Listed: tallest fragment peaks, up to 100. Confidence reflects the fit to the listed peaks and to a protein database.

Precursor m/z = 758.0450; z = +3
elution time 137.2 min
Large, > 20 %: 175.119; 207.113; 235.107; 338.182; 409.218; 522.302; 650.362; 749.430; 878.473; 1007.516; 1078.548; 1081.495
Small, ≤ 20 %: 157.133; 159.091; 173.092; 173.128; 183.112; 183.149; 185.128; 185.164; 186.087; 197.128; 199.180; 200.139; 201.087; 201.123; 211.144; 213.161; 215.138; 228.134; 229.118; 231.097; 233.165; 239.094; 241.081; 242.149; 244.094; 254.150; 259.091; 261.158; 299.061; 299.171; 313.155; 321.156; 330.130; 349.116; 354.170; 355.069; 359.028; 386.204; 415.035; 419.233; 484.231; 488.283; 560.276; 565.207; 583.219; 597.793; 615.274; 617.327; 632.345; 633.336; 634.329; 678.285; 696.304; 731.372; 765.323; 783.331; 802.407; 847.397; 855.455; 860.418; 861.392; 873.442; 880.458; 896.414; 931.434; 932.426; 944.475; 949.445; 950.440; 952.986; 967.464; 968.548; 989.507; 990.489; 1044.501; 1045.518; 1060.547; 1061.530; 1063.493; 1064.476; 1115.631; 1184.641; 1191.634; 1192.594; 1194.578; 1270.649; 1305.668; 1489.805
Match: SFSNM(ox)LSLANLAEEVQIAYR
Match confidence: 0.99
Modified residues: oxidation on M5 | Elemental formula: C99H158N26O33S | Precursor error: -3.2 ppm | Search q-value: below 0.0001 | Neutral mass: 2271.113 Da | Residues the ladder does not order: S1-F2, S3-M5
Fragment assignments: 157.133 internal-LA-CO | 173.092 internal-AE-CO | 173.128 internal-LS-CO | 175.119 y1 | 183.112 internal-LS-H2O | 185.128 internal-LA | 186.087 internal-AN | 200.139 internal-NL-CO | 201.087 internal-AE | 201.123 internal-LS | 207.113 a2 | 228.134 internal-NL | 229.118 internal-EV | 231.097 internal-EE-CO | 235.107 b2 | 241.081 internal-EE-H2O | 242.149 internal-QI | 259.091 internal-EE | 299.171 internal-LAN | 321.156 y2-NH3 | 330.130 internal-AEE | 338.182 y2 | 349.116 internal-SNM(ox) | 386.204 internal-SLAN | 409.218 y3 | 522.302 y4 | 565.207 b5-H2O | 583.219 b5 | 633.336 y5-NH3 | 650.362 y5 | 678.285 b6-H2O | 696.304 b6 | 749.430 y6 | 765.323 b7-H2O | 783.331 b7 | 878.473 y7 | 896.414 b8 | 949.445 b9-H2O | 967.464 b9 | 989.507 y8-H2O | 990.489 y8-NH3 | 1007.516 y8 | 1060.547 y9-H2O | 1061.530 y9-NH3 | 1063.493 b10-H2O | 1064.476 b10-NH3 | 1078.548 y9 | 1081.495 b10 | 1191.634 y10 | 1194.578 b11 | 1305.668 y11 | 1489.805 y13

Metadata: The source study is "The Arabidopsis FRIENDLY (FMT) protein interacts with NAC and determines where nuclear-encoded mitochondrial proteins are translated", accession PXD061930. The sample analysed here came from Arabidopsis thaliana. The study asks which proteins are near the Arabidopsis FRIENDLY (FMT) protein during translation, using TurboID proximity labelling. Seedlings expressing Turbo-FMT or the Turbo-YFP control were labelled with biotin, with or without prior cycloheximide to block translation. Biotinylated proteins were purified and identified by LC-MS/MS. Recorded for this sample: material: seedlings; time: 8 days growth, 6 h biotin labelling; medium: liquid medium; extract: streptavidin-purified biotinylated proteins, on-bead trypsin digest. Protease: trypsin. Data were collected on Q Exactive Plus.